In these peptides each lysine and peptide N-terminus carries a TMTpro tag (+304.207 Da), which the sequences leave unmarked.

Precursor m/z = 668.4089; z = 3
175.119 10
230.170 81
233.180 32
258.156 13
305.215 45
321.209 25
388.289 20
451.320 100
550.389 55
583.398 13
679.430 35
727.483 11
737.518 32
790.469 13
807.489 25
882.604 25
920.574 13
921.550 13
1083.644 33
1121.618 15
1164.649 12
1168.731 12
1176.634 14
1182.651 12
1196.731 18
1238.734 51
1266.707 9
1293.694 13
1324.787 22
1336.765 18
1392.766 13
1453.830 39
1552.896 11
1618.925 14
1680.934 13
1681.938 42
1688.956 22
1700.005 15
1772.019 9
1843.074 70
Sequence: KQW[Dioxidation]LQEVK
Estimated confidence: good
Modifications: dioxidation on W3
Formula: C73[13C]21H154N16[15N]6O24
Monoisotopic mass: 2002.2033 Da
Precursor error: +0.8 ppm
Share of listed intensity explained: 46%
Protein: Aspartate aminotransferase, mitochondrial (Got2, P05202)
Organism: Mus musculus
Measured neutral mass: 2002.205 Da
Interpreted peaks: 451.320 -> y1; 550.389 -> y2; 305.215 -> intact tag; 1453.830 -> b6; 679.430 -> y3; 1083.644 -> b3; 737.518 -> b1; 807.489 -> y4; 1324.787 -> b5; 1196.731 -> b4; 1121.618 -> y6-NH3; 790.469 -> y4-NH3; 920.574 -> y5; 1168.731 -> a4; 1552.896 -> b7; 1266.707 -> y7

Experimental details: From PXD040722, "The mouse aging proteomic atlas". The sample was obtained from Mus musculus. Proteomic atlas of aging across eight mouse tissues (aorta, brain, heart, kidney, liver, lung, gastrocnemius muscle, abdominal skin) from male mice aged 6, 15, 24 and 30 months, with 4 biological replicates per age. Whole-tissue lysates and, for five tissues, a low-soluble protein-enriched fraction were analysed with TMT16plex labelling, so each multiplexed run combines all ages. Experimental condition: strain: C57BL/6J; genotype: wild type; mixed in run: ages 6, 15, 24 and 30 months. Cleavage enzyme: trypsin. Tandem mass spectra were obtained on Orbitrap Fusion Lumos.